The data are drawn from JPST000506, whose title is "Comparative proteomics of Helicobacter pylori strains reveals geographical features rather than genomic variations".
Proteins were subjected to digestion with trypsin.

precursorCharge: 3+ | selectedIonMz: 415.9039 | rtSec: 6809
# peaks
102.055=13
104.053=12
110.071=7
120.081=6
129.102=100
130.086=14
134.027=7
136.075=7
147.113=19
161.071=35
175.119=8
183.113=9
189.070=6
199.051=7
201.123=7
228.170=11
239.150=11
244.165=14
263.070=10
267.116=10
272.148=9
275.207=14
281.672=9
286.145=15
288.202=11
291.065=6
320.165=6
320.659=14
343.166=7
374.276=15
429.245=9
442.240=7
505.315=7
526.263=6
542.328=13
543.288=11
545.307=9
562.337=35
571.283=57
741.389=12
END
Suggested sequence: [Carbamidomethyl]-VREELGMVKK, probability 65% / VRE[Carbamidomethyl]ELGMVKK, probability 5%
These differ only in where the modification sits.
Assigned peaks, assuming the first:
102.055  imm E
104.053  imm M
129.102  a1
130.086  y1-NH3
147.113  y1
189.070  internal-GM
228.170  internal-VK
275.207  y2
281.672  y5(2+)
286.145  b4(2+)
374.276  y3
442.240  b3
505.315  y4
543.288  a4
545.307  y9(2+)
562.337  y5
571.283  b4
741.389  b6